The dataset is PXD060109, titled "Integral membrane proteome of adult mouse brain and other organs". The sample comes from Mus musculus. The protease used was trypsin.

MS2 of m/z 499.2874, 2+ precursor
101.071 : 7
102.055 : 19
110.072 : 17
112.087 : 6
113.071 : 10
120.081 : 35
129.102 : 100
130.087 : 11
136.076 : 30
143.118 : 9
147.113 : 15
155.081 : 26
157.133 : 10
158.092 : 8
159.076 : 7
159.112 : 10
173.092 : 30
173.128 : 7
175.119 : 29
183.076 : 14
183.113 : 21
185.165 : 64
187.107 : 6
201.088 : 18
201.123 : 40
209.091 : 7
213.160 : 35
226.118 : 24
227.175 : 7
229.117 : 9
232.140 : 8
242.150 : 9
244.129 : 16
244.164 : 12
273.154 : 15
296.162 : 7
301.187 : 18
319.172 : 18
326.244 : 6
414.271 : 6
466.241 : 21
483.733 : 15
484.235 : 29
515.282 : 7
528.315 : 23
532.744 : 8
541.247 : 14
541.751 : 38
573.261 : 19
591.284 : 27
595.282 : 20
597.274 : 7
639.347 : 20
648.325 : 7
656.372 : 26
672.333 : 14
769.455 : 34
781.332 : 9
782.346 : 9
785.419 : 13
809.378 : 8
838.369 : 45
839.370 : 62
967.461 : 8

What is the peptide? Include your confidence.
{"EVLQNLGPK": "confident"}

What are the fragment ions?
101.071 [Imm-Q], 102.055 [a1], 129.102 [y1-H2O], 130.087 [y1-NH3], 147.113 [y1], 201.123 [a2], 229.117 [b2], 244.164 [y2], 301.187 [y3], 414.271 [y4], 528.315 [y5], 639.347 [y6-NH3], 656.372 [y6], 769.455 [y7]

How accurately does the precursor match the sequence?
Calculation gives m/z 499.2875, hence an error of -0.1 ppm.